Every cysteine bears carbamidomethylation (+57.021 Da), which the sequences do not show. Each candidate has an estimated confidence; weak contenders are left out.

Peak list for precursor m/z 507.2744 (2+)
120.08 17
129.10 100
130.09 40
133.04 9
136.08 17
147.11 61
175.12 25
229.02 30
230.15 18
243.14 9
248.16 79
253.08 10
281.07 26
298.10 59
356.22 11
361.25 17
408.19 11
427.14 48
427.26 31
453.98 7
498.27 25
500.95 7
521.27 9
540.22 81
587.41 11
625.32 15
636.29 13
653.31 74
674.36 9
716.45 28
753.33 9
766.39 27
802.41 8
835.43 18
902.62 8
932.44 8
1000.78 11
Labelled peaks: y1 +K = 147.11, y2 +T = 248.16, y3 +I = 361.25, y5 +LI = 587.41, y6 +E = 716.45, y7++ +H = 427.26, b2 +CH = 298.10, b3 +E = 427.14, b4 +L = 540.22, b5 +I = 653.31, b6 +I = 766.39, y1-H2O = 129.10, y1-NH3 = 130.09, y2-H2O = 230.15, a1 = 133.04, parent-H2O++ = 498.27, internal-EL = 243.14, internal-ELI = 356.22
Candidate peptides: {"CHELIITK": "secure"}
Mods: only the fixed ones | Calculated monoisotopic mass: 1012.5376 Da | Mass error: -3.3 ppm | Share of listed intensity explained: 74% | Bond coverage: 7 of 7 | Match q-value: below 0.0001 | Protein match: Protein kinase C epsilon type (PRKCE, Q02156) | Protein positions: 212-219 | Measured neutral mass: 1012.534 Da | Residues whose order the peaks leave open: none

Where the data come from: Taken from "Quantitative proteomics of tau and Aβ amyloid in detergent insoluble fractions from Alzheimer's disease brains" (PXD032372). Sample: Homo sapiens. Sarkosyl-insoluble pellets from frontal cortex of Alzheimer's disease brains were analysed by quantitative proteomics to measure amyloid-beta and tau peptides and their modifications. All runs are from AD brains; there is no control group. Experimental condition: material: frontal cortex; clinical group: Alzheimer's disease. The protease here was trypsin. Instrument: Orbitrap Eclipse, HCD.